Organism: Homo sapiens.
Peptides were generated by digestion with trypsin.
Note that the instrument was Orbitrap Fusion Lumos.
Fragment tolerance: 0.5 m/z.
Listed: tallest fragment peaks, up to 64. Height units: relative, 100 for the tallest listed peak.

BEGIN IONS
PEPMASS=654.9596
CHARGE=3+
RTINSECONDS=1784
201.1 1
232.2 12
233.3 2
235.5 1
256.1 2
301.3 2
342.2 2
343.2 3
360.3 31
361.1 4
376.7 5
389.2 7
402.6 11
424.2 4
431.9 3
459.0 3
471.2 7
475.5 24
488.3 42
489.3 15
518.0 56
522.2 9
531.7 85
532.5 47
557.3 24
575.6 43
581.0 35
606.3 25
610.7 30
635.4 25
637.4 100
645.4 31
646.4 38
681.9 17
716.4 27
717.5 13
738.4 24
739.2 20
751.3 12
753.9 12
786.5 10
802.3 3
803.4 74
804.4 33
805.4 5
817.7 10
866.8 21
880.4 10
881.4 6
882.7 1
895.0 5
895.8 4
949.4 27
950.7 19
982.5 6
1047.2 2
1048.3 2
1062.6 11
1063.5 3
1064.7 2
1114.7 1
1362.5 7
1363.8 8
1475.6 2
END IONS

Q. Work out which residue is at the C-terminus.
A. The residue is arginine (R).

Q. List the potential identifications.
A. [+229.1629]-ENDYES[+79.9663]ISDLQQGR
Match probability: 0.99
Alternatives: -

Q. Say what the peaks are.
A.
531.7: b_7-H3PO4 2+
803.4: y_7
575.6: b_8-H3PO4 2+
488.3: y_4
581.0: b_7 2+
804.4: y_7 M+1
360.3: y_3
949.4: b_6-H3PO4
716.4: y_6
475.5: b_6-H3PO4 2+
738.4: b_10 2+
866.8: b_12 2+
681.9: b_9 2+
489.3: y_4 M+1
717.5: y_6 M+1
751.3: b_4
232.2: y_2
402.6: y_7 2+
1062.6: b_7-H3PO4
880.4: b_5
786.5: y_7-NH3
817.7: b_12-H3PO4 2+
471.2: y_4-NH3
1362.5: b_9
881.4: b_5 M+1
895.0: b_13 2+
361.1: y_3 M+1
343.2: y_3-NH3
459.0: y_8 2+
1063.5: b_7-H3PO4 M+1
802.3: b_11 2+
342.2: y_3-H2O
301.3: y_5 2+
1475.6: b_10
1114.7: y_10-H3PO4

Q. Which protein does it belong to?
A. Phosphoprotein associated with glycosphingolipid-enriched microdomains 1 (PAG1, Q9NWQ8), residues 414 to 427.

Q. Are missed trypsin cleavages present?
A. No.